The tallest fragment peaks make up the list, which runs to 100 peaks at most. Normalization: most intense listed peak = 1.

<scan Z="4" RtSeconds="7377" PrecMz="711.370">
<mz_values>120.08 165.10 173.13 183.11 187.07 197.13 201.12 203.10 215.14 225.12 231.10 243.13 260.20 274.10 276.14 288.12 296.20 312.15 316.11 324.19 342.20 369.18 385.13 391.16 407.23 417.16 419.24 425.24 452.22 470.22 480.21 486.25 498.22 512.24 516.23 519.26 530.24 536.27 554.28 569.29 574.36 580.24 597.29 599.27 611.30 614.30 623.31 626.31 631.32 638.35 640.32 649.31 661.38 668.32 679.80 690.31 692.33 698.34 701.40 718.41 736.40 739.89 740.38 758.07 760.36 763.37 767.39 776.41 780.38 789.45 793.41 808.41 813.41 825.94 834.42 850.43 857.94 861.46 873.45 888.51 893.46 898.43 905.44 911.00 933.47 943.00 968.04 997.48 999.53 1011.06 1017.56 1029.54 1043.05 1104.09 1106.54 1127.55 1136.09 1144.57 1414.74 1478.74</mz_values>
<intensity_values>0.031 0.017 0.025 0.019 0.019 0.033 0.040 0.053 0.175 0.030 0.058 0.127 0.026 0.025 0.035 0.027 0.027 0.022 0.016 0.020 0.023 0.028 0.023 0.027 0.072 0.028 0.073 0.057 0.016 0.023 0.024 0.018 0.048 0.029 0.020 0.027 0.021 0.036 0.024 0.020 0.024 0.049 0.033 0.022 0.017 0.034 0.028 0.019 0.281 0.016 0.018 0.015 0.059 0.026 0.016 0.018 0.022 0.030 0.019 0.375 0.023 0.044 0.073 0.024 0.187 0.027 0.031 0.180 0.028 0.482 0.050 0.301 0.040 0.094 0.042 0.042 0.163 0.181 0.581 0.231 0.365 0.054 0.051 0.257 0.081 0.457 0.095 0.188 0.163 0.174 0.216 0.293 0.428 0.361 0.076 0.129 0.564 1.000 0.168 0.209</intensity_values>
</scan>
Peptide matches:
1. ELVTEGESIVAVHGM(ox)KEEVAGSSNLLK (confident, 99%)
Bond coverage: 17 of 26
From protein: Pyruvate kinase (BN1205_077720, A0A0F7UWM4)
Measured neutral mass: 2841.451 Da
Identified fragments:
internal-VT-CO	173.13
internal-VT-H2O	183.11
internal-EG	187.07
internal-VT	201.12
internal-TE-CO	203.10
a(2)	215.14
b(2)-H2O	225.12
internal-TE	231.10
b(2)	243.13
y(2)	260.20
internal-GES	274.10
internal-M(ox)K	276.14
internal-TEG	288.12
internal-EGE	316.11
b(3)-H2O	324.19
b(3)	342.20
internal-TEGE	417.16
b(4)-H2O	425.24
internal-KEEV	486.25
b(5)-H2O	554.28
y(5)	574.36
b(6)-H2O	611.30
y(6)	661.38
y(7)	718.41
y(14)++	739.89
y(15)-CH4SO++	776.41
y(8)	789.45
y(15)++	808.41
y(16)-CH4SO++	825.94
y(24)+++	834.42
y(16)++	857.94
y(17)-CH4SO++	861.46
y(9)	888.51
y(17)++	893.46
y(18)-CH4SO++	911.00
y(18)++	943.00
y(19)++	999.53
y(20)-CH4SO++	1011.06
y(10)	1017.56
y(20)++	1043.05
y(22)-CH4SO++	1104.09
y(22)++	1136.09
y(14)	1478.74

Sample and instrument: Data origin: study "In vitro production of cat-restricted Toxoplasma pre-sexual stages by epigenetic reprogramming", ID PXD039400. The study's record names Homo sapiens and Toxoplasma gondii RH. Recorded for this sample: strain: RH AP2XII-1 mAID / AP2XI-2 mAID; material: infected human foreskin fibroblast cells; genotype: AP2XII-1 and AP2XI-2 conditional double knockdown (auxin-inducible degron); treatment: indole-3-acetic acid (AP2 depletion); time: 48 h; medium: DMEM with 10% fetal bovine serum. The digesting enzyme was trypsin. The instrument was Q Exactive HF.